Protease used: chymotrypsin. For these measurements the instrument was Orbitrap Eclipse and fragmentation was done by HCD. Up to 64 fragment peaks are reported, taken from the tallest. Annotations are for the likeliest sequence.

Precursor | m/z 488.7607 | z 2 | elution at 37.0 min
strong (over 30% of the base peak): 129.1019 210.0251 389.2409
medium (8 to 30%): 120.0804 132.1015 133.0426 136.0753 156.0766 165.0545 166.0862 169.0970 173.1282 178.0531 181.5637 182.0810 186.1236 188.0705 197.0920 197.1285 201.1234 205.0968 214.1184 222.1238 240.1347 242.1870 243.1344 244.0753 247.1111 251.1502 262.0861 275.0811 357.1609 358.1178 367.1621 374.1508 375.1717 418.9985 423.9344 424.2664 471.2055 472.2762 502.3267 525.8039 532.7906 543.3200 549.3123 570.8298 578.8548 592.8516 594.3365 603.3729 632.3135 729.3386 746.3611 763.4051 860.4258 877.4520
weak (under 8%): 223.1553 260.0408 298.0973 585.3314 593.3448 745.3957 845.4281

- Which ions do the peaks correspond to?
  132.1015 y1+, 133.0426 imm C(cam), 186.1236 a2+, 197.0920 b2-NH3+, 214.1184 b2+, 243.1344 y2-H2O+, 357.1609 internal C(+57.02)TI-H2O, 374.1508 b3+, 375.1717 internal C(+57.02)TI, 389.2409 y3+, 472.2762 internal TIKE, 502.3267 y4+, 603.3729 y5+, 745.3957 y6-H2O+, 763.4051 y6+, 845.4281 b7+, 860.4258 y7-NH3+, 877.4520 y7+

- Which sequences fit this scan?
  #1 VNC(+57.02)TIKEL (almost certain)

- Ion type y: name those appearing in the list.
  y1, y3, y4, y5, y6 and y7.

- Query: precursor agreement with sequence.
  Theory gives m/z 488.7602; the error is then +1.0 ppm.